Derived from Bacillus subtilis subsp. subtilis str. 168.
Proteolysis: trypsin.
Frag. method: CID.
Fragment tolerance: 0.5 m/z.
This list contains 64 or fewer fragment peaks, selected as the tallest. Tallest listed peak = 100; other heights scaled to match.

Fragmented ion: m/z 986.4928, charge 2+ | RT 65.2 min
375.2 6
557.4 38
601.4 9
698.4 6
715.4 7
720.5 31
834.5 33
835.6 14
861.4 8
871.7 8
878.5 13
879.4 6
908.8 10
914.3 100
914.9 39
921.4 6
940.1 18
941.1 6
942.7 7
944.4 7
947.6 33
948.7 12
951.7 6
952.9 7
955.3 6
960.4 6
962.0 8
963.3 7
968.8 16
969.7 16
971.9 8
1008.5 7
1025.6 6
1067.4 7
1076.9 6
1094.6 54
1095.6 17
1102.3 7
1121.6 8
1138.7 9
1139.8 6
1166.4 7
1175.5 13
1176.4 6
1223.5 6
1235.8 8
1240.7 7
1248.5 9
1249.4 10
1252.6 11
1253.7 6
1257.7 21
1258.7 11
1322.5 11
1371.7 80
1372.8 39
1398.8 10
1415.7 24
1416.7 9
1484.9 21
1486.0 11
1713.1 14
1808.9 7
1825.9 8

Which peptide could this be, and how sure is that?
  MQDLINYFLNYPEALK, probability 0.99

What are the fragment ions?
375.2 b3
557.4 y5
601.4 b5
698.4 b6-NH3
715.4 b6
720.5 y6
834.5 y7
835.6 y7 M+1
861.4 b7-NH3
878.5 b7
879.4 b7 M+1
947.6 y8
948.7 y8 M+1
1008.5 b8-NH3
1025.6 b8
1094.6 y9
1095.6 y9 M+1
1121.6 b9-NH3
1138.7 b9
1139.8 b9 M+1
1235.8 b10-NH3
1240.7 y10-NH3
1252.6 b10
1253.7 b10 M+1
1257.7 y10
1258.7 y10 M+1
1371.7 y11
1372.8 y11 M+1
1398.8 b11-NH3
1415.7 b11
1416.7 b11 M+1
1484.9 y12
1486.0 y12 M+1
1713.1 y14
1808.9 b15-NH3
1825.9 b15

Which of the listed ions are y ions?
y5, y6, y7, y8, y9, y10, y11, y12 and y14.

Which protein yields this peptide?
ComX pheromone (comX, P45453), residues 1 to 16.

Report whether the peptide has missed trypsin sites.
No, none.

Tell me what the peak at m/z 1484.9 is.
Identity of m/z 1484.9: y12 - the last 12 residues (INYFLNYPEALK), charge 1+.